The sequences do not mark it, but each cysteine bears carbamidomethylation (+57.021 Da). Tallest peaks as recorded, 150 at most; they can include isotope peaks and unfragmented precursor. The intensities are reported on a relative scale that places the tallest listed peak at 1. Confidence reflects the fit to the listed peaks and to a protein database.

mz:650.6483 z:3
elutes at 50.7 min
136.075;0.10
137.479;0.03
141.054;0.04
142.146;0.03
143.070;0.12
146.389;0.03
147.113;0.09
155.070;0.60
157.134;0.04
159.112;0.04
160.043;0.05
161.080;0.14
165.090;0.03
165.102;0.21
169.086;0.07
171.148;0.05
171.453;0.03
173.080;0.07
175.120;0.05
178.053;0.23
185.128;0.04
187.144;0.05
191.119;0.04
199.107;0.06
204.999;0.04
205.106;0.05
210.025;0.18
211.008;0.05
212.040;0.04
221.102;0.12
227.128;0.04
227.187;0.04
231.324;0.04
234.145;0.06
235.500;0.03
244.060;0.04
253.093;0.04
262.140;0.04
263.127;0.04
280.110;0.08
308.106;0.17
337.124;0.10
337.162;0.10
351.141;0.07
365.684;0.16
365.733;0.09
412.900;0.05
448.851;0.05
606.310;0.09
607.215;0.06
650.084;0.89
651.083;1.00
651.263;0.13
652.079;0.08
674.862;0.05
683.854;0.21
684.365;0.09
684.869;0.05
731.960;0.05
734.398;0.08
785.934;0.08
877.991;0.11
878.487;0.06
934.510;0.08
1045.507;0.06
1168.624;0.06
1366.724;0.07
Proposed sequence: FCFEPTSFTVKADSVSK - 0.99
Modifications: only the fixed ones
Molecular formula: C88H132N20O28S
Monoisotopic mass: 1948.9241 Da
Intensity explained: 12%
Cleavages seen: 8 of 16
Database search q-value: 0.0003
Neutral mass: 1948.923 Da
Order not shown by the fragments: F1-C2, F3-E4, P5-T6, S7-F8, T9-V10, A12-V15
Peak labels: 147.11 -> y1, 234.15 -> y2, 280.11 -> a2, 308.11 -> b2, 606.31 -> y6, 674.86 -> y13-H2O²⁺, 734.40 -> y7, 934.51 -> y9, 1168.62 -> y11, 1366.72 -> y13

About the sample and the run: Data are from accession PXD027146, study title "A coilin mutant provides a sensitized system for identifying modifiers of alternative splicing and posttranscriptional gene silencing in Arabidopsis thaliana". In terms of species, the sample is from Arabidopsis thaliana. Digestion: trypsin. Fragmentation was carried out by HCD, with Q Exactive as the instrument.